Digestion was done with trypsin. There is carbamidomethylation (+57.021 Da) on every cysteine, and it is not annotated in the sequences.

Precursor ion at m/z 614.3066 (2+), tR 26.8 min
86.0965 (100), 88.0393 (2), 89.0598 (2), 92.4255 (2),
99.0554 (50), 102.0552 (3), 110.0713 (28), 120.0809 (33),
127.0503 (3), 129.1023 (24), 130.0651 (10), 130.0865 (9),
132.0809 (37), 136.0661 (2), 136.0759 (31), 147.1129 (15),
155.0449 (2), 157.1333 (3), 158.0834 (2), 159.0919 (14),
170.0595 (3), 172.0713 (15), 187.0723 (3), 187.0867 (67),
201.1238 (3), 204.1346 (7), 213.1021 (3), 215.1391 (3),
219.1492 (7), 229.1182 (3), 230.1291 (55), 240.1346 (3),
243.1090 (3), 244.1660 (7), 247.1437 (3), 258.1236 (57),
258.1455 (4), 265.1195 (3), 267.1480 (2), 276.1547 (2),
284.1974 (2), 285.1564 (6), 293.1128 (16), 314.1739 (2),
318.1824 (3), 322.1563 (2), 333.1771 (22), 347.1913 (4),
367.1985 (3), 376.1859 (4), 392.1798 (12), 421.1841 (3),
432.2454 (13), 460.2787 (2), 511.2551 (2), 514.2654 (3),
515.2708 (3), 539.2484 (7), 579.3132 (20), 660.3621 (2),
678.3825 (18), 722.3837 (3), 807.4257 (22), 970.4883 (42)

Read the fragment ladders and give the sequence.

The precursor m/z of 614.3066 at charge 2+ translates to a neutral mass of 1226.599 Da.

y ladder as read from the C-terminus, with water plus a proton (19.018) as the base:
y1 147.1129: +128.0951 = K
y2 276.1547: +129.0418 = E
y3 333.1771: +57.0224 = G
y4 432.2454: +99.0683 = V
y5 579.3132: +147.0678 = F
y6 678.3825: +99.0693 = V
y7 807.4257: +129.0432 = E
y8 970.4883: +163.0626 = Y
Subtracting the last y ion from MH+: 257.12 = a gap that fits A + W, or E + K, or E + Q (order open)

b fragments, read from the N-terminus, starting with one proton (1.007):
b2 258.1236: +257.1163 = a gap that fits A + W, or E + Q (order open)
b3 421.1841: +163.0605 = Y

Sequence with mass gaps: [257.1163 Da]YEVFVGEK.

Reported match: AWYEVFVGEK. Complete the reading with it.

257.1163 Da is AW, whose residues add up to 257.116.
The peptide's calculated mass is 1226.597 Da.

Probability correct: 99%
Fragment assignments: 147.1129 = y1 | 276.1547 = y2 | 333.1771 = y3 | 432.2454 = y4 | 579.3132 = y5 | 678.3825 = y6 | 807.4257 = y7 | 970.4883 = y8 | 258.1236 = b2 | 421.1841 = b3 | 129.1023 = y1-H2O | 130.0865 = y1-NH3 | 258.1455 = y2-H2O | 230.1291 = a2 | 187.0723 = GE internal | 201.1238 = EV-CO internal | 219.1492 = VF-CO internal | 229.1182 = EV internal | 247.1437 = VF internal | 265.1195 = YE-CO internal | 293.1128 = YE internal | 376.1859 = EVF internal | 392.1798 = YEV internal | 539.2484 = YEVF internal | 102.0552 = immonium E | 120.0809 = immonium F | 136.0759 = immonium Y | 159.0919 = immonium W